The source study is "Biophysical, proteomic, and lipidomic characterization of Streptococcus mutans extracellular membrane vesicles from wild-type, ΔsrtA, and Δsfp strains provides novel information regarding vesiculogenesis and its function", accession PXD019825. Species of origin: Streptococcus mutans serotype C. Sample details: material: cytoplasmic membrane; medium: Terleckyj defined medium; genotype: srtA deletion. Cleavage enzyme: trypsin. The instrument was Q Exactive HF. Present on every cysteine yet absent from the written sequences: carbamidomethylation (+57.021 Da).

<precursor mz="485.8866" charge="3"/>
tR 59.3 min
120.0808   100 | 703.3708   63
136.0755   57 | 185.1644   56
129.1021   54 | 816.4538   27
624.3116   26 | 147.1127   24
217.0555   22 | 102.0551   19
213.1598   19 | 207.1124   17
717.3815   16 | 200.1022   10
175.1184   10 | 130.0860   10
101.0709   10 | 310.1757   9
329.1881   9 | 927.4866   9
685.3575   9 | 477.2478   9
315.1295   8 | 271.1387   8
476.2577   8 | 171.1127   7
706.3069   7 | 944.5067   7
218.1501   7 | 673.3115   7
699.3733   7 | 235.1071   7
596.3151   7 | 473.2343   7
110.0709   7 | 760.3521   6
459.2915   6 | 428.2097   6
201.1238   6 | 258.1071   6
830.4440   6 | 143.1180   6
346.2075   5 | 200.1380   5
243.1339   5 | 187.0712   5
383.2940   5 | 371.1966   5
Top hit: AQAYDFSEAYYK [99%]
Chemical formula: C68H90N14O22
Calculated mass: 1454.6354 Da
Intensity explained: 43%
Source protein: Amino acid transporter, amino acid-binding protein (SMU_817, Q8DUS9)
Residues: 115-126
Observed mass: 1454.638 Da
Assignments: 147.11 [y1]; 310.18 [y2]; 473.23 [y3]; 673.31 [y5]; 760.35 [y6]; 200.10 [b2]; 271.14 [b3]; 129.10 [y1-H2O]; 130.09 [y1-NH3]; 101.07 [imm(Q)]; 102.06 [imm(E)]; 120.08 [imm(F)]; 136.08 [imm(Y)]